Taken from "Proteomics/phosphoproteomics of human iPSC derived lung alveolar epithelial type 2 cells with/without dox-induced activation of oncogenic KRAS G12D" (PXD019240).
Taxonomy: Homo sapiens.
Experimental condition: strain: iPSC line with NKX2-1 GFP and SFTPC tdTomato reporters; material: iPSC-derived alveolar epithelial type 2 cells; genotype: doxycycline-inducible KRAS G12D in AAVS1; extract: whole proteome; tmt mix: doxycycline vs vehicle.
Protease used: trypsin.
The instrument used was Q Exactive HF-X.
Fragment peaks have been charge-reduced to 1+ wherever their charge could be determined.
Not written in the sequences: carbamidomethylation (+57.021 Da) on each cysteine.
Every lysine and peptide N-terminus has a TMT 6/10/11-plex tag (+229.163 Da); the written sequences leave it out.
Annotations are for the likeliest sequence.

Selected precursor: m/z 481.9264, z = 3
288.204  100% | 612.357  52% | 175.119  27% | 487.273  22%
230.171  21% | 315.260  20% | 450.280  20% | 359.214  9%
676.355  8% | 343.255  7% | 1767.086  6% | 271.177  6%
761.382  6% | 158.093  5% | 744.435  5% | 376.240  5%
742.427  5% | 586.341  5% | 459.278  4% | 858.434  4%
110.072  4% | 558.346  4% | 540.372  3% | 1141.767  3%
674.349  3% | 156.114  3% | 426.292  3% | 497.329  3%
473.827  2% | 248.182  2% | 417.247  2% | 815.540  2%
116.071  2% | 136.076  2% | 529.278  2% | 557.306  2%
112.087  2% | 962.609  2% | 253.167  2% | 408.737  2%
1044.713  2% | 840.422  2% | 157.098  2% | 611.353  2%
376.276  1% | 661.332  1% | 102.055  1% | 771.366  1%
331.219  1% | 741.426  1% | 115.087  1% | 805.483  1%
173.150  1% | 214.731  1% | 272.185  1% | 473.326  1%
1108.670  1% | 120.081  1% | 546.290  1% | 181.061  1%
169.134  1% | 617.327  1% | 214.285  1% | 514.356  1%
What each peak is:
* 175.12 = y1 +R
* 417.25 = y3 +LE
* 546.29 = y4 +E
* 617.33 = y5 +A
* 674.35 = y6 +G
* 761.38 = y7 +S
* 858.43 = y8 +P
* 359.21 = b1 +E
* 487.27 = b2 +Q
* 586.34 = b3 +V
* 158.09 = y1-NH3
* 840.42 = y8-H2O
* 331.22 = a1
* 459.28 = a2
* 558.35 = a3
* 102.06 = Imm-E
* 112.09 = Imm-R-NH3
* 230.17 = intact tag
Proposed peptide: EQVPSGAELER, 0.95
Mods: only the fixed ones | Molecular formula: C58[13C]4H103N16[15N]O22 | Error: +0.4 ppm | Intensity explained: 29% | Cleavages seen: 9 of 10 | Source protein: LIM domain only protein 7 (LMO7, Q8WWI1) | Observed mass: 1442.757 Da | Order taken from the database: L9-E10